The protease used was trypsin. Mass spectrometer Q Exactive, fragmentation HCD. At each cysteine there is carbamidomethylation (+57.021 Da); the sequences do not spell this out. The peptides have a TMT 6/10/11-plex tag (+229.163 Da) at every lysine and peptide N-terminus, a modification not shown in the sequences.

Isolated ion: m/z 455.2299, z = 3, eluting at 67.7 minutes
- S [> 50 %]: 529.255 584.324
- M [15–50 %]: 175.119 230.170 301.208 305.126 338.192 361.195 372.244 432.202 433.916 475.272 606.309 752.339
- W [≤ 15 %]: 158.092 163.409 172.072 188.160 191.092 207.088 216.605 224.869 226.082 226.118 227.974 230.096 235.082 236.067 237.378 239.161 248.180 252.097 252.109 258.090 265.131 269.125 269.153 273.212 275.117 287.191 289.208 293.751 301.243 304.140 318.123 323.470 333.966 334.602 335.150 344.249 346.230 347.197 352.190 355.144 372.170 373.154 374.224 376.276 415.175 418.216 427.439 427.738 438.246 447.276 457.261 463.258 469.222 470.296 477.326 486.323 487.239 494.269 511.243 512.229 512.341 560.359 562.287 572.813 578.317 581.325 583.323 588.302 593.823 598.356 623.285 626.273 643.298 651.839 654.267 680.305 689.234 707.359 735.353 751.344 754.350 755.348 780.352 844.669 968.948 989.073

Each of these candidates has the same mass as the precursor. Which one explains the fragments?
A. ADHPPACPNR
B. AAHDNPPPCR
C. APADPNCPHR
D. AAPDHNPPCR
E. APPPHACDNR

It's D: AAPDHNPPCR.

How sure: 0.99
Ions assigned: 158.092 (y1-NH3); 175.119 (y1); 216.605 (y3²⁺); 230.096 (PC-CO internal); 230.170 (tag ion); 252.109 (HN internal); 258.090 (PC internal); 265.131 (y4²⁺); 273.212 (a1); 301.208 (b1); 318.123 (y2-NH3); 335.150 (y2); 344.249 (a2); 352.190 (b5-H2O²⁺); 355.144 (PPC internal); 361.195 (b5²⁺); 372.244 (b2); 415.175 (y3-NH3); 418.216 (b6²⁺); 432.202 (y3); 511.243 (y4-H2O); 512.229 (y4-NH3); 529.255 (y4); 584.324 (b4); 626.273 (y5-NH3); 643.298 (y5); 780.352 (y6)